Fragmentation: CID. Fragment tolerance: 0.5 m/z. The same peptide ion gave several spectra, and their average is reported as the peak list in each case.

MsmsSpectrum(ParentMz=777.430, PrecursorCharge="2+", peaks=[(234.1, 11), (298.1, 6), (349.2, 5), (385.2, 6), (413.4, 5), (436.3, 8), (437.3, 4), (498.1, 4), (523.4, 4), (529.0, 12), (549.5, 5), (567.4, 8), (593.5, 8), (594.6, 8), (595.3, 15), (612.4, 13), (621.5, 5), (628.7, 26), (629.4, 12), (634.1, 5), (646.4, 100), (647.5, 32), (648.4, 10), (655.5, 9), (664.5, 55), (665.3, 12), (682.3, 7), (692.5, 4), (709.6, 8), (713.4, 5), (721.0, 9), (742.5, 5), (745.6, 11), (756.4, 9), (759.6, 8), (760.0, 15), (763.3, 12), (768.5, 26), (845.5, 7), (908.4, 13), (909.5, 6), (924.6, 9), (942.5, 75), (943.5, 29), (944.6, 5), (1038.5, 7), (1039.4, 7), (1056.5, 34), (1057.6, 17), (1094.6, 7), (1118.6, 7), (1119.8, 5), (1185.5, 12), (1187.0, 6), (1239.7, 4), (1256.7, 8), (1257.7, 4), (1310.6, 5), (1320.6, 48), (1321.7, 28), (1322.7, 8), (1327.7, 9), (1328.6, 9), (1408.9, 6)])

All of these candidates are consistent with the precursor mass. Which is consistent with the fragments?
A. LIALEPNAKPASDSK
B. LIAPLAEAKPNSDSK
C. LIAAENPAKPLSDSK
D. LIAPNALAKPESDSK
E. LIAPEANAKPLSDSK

Answer: C
Tally of matched b and y ions: 11 for A, 13 for B, 23 for C, 12 for D and 17 for E.

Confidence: near certain
Interpreted peaks: y2 at 234.1, b3 at 298.1, y3 at 349.2, y4 at 436.3, b5 at 498.1, y10++ at 529.0, y11++ at 593.5, b6-NH3 at 595.3, b6 at 612.4, y12++ at 628.7, y6 at 646.4, y6 isotope at 647.5, y13-H2O++ at 655.5, y13++ at 664.5, b7-NH3 at 692.5, y14++ at 721.0, y7-H2O at 756.4, b8-NH3 at 763.3, parent-H2O++ at 768.5, y8 at 845.5, b9 at 908.4, b9 isotope at 909.5, y9-H2O at 924.6, y9 at 942.5, y9 isotope at 943.5, y10-H2O at 1038.5, y10-NH3 at 1039.4, y10 at 1056.5, y10 isotope at 1057.6, b11 at 1118.6, y11 at 1185.5, y12-NH3 at 1239.7, y12 at 1256.7, y12 isotope at 1257.7, y13-NH3 at 1310.6, b13 at 1320.6, b13 isotope at 1321.7, y13 at 1327.7, y13 isotope at 1328.6